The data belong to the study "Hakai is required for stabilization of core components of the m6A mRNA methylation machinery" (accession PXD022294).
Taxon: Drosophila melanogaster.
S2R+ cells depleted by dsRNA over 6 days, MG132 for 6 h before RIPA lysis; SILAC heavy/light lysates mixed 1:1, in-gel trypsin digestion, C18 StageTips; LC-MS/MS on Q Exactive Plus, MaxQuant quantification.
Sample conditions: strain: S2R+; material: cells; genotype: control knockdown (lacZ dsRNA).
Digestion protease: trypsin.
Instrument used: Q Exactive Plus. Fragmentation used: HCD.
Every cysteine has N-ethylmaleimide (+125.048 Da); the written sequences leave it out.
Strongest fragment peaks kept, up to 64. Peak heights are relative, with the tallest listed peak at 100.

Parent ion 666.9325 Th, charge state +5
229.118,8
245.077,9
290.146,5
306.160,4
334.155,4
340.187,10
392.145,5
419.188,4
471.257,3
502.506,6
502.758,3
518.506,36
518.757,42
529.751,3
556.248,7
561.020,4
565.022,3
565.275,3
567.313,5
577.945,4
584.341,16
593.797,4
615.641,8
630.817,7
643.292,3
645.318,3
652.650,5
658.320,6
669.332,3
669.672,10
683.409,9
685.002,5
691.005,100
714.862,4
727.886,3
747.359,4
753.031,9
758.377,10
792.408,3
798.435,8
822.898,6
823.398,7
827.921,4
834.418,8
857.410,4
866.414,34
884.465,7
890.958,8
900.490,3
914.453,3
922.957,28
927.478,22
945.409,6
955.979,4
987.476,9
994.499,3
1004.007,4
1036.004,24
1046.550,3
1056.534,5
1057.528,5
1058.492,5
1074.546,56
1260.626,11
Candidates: {"KLDNIVDEFWPEISESIEKIEM[+15.9949]LHEDR": 0.99}
Chemical formula: C147H228N36O50S
Calculated mass: 3329.6126 Da
Precursor error: +4.1 ppm
Explained intensity: 77%
Taxon: Drosophila melanogaster
Stretches of unproven order: K1-N4, E21-M22, D26-R27
Fragment ions: 229.118 int(LD), 245.077 int(DE), 290.146 y2, 306.160 int(FW-CO), 334.155 int(FW), 340.187 b3-NH3, 392.145 int(DEF), 419.188 y3, 471.257 b4, 529.751 y8++, 556.248 y4, 567.313 b5-NH3, 577.945 y14+++, 584.341 b5, 593.797 y9++, 615.641 y15+++, 630.817 b10++, 643.292 int(PEISES), 658.320 y10++, 669.332 y5, 683.409 b6, 691.005 y17+++, 714.862 y11++, 753.031 y18+++, 758.377 y12++, 798.435 b7, 822.898 y13++, 823.398 y13++ iso1, 834.418 y14-CH4SO++, 857.410 y14-H2O++, 866.414 y14++, 890.958 y15-CH4SO++, 922.957 y15++, 927.478 b8, 945.409 y7, 987.476 y16++, 994.499 y8-CH4SO, 1004.007 y17-CH4SO++, 1036.004 y17++, 1046.550 a9, 1056.534 b9-H2O, 1057.528 b9-NH3, 1058.492 y8, 1074.546 b9, 1260.626 b10